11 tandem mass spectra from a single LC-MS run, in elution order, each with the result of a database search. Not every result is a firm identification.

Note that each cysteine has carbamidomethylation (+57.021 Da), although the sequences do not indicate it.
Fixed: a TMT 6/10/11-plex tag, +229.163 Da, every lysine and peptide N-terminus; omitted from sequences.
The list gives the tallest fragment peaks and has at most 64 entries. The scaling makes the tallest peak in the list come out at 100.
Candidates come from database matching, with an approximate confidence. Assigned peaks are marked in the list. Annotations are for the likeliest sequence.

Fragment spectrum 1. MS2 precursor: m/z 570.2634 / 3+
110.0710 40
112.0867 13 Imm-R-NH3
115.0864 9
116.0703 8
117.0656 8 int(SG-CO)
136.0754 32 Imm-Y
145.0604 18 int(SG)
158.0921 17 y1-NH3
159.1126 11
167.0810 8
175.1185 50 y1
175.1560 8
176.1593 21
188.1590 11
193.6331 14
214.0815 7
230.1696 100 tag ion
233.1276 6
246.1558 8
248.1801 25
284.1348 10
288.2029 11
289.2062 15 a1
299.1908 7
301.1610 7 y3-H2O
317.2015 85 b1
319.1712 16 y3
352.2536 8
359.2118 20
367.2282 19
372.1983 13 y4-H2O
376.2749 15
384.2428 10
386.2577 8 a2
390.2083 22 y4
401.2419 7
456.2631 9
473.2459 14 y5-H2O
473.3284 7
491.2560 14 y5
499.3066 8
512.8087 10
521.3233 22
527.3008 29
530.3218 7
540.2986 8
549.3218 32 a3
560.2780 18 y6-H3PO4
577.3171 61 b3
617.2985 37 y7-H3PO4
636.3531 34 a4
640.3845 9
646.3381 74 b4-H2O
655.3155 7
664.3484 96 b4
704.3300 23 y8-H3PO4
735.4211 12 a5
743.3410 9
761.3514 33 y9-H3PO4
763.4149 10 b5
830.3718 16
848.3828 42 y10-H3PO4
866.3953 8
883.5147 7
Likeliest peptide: SPYSVSGSGS(ph)TAGSR
Match probability: 70%
Next best: SPYSVSGSGST(ph)AGSR [20%]; SPYSVSGSGSTAGS(ph)R [5%]
Species: Homo sapiens

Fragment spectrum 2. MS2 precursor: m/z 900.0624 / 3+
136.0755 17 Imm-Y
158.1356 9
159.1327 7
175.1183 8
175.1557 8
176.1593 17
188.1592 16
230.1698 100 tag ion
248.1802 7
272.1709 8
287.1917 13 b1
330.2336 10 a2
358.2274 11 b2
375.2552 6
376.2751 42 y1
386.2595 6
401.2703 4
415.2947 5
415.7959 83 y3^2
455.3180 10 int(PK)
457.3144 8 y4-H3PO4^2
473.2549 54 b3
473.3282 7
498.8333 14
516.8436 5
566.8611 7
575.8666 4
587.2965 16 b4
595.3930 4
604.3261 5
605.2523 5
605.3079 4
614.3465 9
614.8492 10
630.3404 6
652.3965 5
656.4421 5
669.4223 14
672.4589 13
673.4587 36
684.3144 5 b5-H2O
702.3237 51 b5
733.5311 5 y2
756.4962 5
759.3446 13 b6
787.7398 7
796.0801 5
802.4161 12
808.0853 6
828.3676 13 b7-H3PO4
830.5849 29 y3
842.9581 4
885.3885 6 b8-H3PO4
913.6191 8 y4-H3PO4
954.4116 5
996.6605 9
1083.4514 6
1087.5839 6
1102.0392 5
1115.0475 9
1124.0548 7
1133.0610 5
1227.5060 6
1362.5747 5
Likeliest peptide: GADNDGS(ph)GSES(ph)GYTT(ph)PKK
Match probability: 15%
Next best: GADNDGS(ph)GS(ph)ESGYTT(ph)PKK [15%]; GADNDGS(ph)GSESGY(ph)TT(ph)PKK [10%]; GADNDGS(ph)GSESGYT(ph)T(ph)PKK [10%]; none of these [50%]

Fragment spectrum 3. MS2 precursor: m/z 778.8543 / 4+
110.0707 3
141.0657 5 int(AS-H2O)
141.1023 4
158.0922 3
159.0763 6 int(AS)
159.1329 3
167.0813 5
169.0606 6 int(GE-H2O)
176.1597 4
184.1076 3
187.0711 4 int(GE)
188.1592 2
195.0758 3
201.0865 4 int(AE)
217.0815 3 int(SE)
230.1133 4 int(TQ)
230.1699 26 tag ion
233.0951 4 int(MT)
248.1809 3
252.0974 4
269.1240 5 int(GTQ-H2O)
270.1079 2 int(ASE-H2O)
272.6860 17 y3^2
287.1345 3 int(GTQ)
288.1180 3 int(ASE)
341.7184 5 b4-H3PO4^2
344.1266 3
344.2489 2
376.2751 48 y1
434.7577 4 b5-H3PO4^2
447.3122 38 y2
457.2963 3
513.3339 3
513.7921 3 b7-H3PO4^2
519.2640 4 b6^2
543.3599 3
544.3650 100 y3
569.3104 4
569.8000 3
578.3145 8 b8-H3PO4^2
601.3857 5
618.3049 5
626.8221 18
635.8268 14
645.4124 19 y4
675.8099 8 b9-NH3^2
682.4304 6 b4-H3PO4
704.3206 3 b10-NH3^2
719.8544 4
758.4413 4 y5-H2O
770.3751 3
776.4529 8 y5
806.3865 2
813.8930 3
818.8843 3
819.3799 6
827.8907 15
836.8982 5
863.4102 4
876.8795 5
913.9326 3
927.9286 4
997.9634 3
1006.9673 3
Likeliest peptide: RRAS(ph)WASENGET(ph)DAEGTQMTPAK via the M+1 peak
Match probability: 55%
Next best: RRAS(ph)WASENGETDAEGT(ph)QMTPAK via the M+1 peak [35%]
Species: Homo sapiens

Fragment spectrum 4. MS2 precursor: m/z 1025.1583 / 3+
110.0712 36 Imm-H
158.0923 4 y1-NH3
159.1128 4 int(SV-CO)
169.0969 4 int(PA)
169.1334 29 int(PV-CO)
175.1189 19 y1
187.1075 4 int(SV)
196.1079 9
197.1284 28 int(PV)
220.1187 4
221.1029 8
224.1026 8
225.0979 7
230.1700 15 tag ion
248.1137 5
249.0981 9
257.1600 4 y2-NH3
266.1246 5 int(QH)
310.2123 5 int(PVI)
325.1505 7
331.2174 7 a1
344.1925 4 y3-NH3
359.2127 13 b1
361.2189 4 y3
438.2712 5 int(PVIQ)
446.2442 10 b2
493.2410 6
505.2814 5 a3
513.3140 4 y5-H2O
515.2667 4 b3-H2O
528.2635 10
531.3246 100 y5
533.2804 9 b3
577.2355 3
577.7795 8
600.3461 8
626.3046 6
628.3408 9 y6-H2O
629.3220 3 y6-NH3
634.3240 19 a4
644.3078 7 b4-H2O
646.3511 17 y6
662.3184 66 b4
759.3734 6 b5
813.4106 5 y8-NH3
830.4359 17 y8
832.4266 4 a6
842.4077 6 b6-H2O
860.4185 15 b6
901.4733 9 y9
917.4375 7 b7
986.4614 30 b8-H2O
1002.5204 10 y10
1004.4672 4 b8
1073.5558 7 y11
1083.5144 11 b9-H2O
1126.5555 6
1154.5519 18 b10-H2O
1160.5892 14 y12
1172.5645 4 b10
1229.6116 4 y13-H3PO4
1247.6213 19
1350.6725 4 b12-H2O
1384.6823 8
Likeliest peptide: ESSEPTGSPAPVIQHS(ph)SATAPSN(deam)GLSVR
Match probability: 90%
Calculated monoisotopic mass: 3072.4604 Da
Precursor mass error: -2.4 ppm
Species: Homo sapiens
Stretches of unproven order: P9-A10, P11-S16, P21-S22, G24-L25, S26-V27

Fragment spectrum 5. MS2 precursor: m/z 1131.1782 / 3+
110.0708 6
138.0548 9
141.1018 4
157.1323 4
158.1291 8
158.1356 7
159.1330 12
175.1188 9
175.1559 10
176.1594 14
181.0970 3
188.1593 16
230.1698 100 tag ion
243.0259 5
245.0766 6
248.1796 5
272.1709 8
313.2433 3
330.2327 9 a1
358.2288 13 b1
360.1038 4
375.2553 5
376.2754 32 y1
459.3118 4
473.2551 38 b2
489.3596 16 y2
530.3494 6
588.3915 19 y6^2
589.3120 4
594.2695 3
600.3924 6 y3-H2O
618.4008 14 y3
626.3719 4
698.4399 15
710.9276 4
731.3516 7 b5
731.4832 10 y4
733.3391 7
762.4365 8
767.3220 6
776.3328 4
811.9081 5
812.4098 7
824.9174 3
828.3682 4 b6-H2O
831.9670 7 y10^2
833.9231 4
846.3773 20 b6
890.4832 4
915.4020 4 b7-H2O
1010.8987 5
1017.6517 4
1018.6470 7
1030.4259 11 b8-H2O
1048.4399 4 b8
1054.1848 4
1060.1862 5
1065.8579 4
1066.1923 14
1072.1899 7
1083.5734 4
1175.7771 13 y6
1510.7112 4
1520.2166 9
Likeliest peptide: QN(deam)GSNDSDRY(ph)S(ph)DNEEDSKIELK
Match probability: 90%
Calculated monoisotopic mass: 3390.5110 Da
Precursor mass error: +0.5 ppm
Species: Homo sapiens
Stretches of unproven order: G3-N5, S7-D8, R9-D12, N13-D16, S17-K18

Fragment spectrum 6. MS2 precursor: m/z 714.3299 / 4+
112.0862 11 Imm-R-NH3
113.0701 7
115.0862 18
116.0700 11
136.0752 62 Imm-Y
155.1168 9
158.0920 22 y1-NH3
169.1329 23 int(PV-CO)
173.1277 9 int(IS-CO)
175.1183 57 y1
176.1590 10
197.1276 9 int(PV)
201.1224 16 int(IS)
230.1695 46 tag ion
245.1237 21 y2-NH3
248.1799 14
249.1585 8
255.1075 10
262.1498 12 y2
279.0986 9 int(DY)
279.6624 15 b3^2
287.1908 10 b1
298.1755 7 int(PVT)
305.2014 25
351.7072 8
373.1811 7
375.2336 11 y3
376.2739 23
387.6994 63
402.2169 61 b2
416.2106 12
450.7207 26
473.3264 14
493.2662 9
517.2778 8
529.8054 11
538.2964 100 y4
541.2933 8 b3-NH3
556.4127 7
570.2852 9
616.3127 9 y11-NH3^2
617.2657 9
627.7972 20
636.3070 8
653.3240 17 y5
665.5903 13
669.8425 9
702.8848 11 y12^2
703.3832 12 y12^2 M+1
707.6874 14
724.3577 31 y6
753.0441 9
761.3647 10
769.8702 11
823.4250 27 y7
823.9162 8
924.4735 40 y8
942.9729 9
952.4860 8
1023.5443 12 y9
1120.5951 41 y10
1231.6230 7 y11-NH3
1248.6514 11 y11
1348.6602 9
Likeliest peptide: GN(deam)RT(ph)DGS(ph)ISGDRQPVTVADYISR
Match probability: 90%
Calculated monoisotopic mass: 2853.2898 Da
Precursor mass error: +0.2 ppm
Species: Homo sapiens
Stretches of unproven order: T4-D11

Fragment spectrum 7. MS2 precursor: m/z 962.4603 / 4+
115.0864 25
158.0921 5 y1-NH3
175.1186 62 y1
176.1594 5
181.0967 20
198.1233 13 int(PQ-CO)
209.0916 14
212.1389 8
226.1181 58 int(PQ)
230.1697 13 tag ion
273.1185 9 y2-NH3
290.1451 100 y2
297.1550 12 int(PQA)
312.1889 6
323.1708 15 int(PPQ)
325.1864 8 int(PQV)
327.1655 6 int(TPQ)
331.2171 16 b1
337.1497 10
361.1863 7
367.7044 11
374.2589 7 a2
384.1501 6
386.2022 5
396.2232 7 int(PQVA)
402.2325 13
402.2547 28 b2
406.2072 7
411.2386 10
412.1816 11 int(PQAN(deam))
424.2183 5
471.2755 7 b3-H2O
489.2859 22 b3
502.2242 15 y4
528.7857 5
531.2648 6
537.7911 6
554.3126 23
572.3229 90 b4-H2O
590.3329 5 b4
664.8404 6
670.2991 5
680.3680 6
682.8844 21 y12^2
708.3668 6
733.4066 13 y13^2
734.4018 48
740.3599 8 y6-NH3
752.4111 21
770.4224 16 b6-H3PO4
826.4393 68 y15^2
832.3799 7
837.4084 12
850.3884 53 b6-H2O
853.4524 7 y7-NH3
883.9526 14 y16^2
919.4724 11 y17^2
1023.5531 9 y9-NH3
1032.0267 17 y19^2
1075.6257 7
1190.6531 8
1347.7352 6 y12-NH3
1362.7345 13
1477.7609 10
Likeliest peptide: TASTPT(ph)PPQT(ph)GGGLEPQAN(deam)GETPQVAVIVRPDDR
Match probability: 90%
Calculated monoisotopic mass: 3845.8077 Da
Precursor mass error: +1.1 ppm
Species: Homo sapiens
Stretches of unproven order: P5-E15, P16-Q17, G20-E21, P23-R30, P31-D32

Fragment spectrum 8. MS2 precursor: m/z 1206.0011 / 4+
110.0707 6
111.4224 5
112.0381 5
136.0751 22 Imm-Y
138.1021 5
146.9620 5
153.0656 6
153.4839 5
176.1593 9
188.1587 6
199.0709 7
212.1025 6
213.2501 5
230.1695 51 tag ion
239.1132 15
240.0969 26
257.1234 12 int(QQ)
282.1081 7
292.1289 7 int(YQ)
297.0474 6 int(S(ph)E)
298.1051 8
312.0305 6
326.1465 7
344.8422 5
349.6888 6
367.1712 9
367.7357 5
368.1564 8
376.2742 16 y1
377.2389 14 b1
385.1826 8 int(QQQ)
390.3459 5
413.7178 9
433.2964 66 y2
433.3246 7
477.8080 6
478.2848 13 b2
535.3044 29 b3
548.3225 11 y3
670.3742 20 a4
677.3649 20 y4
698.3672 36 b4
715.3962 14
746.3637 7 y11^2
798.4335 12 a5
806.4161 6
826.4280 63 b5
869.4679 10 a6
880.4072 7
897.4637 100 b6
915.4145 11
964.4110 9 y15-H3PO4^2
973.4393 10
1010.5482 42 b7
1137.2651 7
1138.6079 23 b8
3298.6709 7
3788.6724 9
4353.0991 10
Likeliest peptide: FTGYQAIQQQS(ph)SSETEGEGGNTADAS(ph)S(ph)EEEGDRVEEDGK
Match probability: 15%
Next best: FTGYQAIQQQSS(ph)SETEGEGGNTADAS(ph)S(ph)EEEGDRVEEDGK [15%]; FTGYQAIQQQSSS(ph)ETEGEGGNTADAS(ph)S(ph)EEEGDRVEEDGK [10%]; FTGYQAIQQQSSSET(ph)EGEGGNTADAS(ph)S(ph)EEEGDRVEEDGK [5%]; none of these [55%]

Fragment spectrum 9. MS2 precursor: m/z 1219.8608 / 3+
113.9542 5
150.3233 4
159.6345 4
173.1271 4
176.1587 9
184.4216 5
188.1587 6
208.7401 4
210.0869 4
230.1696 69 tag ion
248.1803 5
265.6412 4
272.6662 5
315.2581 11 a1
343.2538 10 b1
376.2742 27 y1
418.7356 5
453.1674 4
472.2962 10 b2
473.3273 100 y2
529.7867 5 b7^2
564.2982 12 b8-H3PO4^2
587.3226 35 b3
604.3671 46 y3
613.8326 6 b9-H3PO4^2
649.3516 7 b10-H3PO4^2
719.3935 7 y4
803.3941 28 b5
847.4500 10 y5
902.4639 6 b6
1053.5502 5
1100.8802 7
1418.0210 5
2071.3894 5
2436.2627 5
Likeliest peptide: LEDSEVRS(ph)VASNQSEM(ox)EFS(ph)S(ph)LQDMPK
Match probability: 25%
Next best: LEDSEVRS(ph)VASNQS(ph)EM(ox)EFSS(ph)LQDMPK [20%]; LEDSEVRS(ph)VASNQS(ph)EM(ox)EFS(ph)SLQDMPK [20%]; LEDSEVRS(ph)VAS(ph)NQSEM(ox)EFSS(ph)LQDMPK [15%]; none of these [20%]

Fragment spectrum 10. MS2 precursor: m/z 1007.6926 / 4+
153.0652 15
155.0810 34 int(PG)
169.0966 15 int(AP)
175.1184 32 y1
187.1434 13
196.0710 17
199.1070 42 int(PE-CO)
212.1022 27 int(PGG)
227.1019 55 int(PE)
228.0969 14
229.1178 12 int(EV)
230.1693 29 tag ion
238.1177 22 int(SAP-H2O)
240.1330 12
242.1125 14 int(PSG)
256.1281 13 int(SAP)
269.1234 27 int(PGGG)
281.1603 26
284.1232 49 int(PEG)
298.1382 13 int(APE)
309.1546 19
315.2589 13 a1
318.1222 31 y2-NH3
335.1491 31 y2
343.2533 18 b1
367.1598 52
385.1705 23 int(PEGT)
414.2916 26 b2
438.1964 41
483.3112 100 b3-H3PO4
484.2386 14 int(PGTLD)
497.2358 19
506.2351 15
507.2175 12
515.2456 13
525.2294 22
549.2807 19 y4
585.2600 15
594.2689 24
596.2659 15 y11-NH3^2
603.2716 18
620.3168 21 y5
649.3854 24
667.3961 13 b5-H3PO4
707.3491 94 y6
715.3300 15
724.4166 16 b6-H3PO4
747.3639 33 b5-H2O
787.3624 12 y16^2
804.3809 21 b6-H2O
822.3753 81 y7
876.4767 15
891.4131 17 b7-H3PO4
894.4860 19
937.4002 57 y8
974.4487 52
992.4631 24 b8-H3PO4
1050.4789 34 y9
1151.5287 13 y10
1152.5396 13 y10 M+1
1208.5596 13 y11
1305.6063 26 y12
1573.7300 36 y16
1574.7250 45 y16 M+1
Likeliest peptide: LAS(ph)PSGS(ph)TSS(ph)GLEVVAPEGTSAPGGGPGTLDDSATICR
Match probability: 40%
Next best: LAS(ph)PSGS(ph)TS(ph)SGLEVVAPEGTSAPGGGPGTLDDSATICR [30%]; LAS(ph)PSGS(ph)TSSGLEVVAPEGTS(ph)APGGGPGTLDDSATICR [10%]; LAS(ph)PSGS(ph)TSSGLEVVAPEGT(ph)SAPGGGPGTLDDSATICR [10%]
Species: Homo sapiens

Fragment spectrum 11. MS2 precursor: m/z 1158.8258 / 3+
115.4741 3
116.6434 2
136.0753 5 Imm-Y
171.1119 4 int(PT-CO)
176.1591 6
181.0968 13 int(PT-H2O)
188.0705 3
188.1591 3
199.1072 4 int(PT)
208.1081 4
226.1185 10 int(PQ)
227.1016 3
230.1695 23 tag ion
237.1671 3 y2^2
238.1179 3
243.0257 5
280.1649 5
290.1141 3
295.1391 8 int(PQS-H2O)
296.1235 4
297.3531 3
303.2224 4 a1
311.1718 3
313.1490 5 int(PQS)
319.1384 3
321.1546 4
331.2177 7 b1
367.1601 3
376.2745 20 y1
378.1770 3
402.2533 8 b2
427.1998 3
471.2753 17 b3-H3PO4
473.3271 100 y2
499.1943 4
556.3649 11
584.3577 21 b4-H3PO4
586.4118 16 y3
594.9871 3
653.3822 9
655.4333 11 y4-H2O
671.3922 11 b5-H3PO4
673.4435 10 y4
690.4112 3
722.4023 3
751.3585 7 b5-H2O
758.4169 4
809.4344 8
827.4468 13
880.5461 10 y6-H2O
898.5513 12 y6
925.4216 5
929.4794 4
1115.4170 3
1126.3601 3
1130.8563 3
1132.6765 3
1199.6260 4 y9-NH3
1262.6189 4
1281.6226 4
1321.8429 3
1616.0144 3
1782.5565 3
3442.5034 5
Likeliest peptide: TAS(ph)ISS(ph)S(ph)PSEGT(ph)PTVGSYGCTPQSLPK
Match probability: 35%
Next best: TAS(ph)ISS(ph)S(ph)PSEGTPTVGSYGCT(ph)PQSLPK [15%]; TAS(ph)ISS(ph)S(ph)PSEGTPTVGS(ph)YGCTPQSLPK [10%]; TAS(ph)ISS(ph)S(ph)PS(ph)EGTPTVGSYGCTPQSLPK [5%]; none of these [35%]

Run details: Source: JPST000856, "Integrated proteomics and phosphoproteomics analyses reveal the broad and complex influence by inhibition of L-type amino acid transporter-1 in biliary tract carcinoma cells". The sample was prepared from Homo sapiens. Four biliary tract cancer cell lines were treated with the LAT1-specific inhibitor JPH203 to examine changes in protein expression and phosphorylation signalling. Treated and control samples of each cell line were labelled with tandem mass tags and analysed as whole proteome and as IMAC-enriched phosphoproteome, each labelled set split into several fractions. Proteins were subjected to digestion with trypsin. The experiment used Q Exactive as its mass spectrometer.